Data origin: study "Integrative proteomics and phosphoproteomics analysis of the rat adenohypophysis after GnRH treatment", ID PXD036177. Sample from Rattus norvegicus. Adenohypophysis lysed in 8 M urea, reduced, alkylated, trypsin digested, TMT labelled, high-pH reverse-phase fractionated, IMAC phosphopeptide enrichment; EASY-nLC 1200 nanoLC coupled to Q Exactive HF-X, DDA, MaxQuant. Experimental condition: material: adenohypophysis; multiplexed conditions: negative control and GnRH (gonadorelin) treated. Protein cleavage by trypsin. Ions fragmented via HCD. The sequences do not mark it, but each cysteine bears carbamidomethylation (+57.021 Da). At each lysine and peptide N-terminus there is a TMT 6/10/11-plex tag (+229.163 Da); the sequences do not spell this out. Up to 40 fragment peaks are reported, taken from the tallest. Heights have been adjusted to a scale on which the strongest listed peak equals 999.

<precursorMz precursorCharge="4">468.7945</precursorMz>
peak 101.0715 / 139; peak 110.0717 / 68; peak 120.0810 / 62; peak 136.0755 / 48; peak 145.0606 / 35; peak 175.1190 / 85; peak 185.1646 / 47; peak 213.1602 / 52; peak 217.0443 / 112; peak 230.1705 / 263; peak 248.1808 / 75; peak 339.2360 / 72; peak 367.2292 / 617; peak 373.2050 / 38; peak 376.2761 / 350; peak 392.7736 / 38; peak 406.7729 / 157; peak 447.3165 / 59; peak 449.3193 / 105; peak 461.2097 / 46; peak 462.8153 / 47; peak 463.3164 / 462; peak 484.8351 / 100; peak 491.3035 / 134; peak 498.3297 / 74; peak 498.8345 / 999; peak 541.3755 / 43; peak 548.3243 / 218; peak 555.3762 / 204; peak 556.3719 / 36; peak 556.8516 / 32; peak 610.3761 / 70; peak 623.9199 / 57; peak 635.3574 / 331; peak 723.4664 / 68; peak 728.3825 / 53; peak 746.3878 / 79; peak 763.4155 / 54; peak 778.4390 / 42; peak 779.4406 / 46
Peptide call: KGPALAIQSGDK
How sure: 0.99
PTMs: only the fixed ones
Elemental formula: C75[13C]12H149N18[15N]3O23
Calculated monoisotopic mass: 1871.1449 Da
Precursor error: +2.1 ppm
Share of listed intensity explained: 62%
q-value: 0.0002
Measured neutral mass: 1871.149 Da
Order taken from the database: K1-A4
Fragment assignments: 376.2761 = y(1), 491.3035 = y(2), 548.3243 = y(3), 635.3574 = y(4), 763.4155 = y(5), 406.7729 = b(4)++, 463.3164 = b(5)++, 498.8345 = b(6)++, 555.3762 = b(7)++, 746.3878 = y(5)-NH3, 373.2050 = y(5)-H2O++, 145.0606 = internal SG, 101.0715 = imm. Q, 230.1705 = intact tag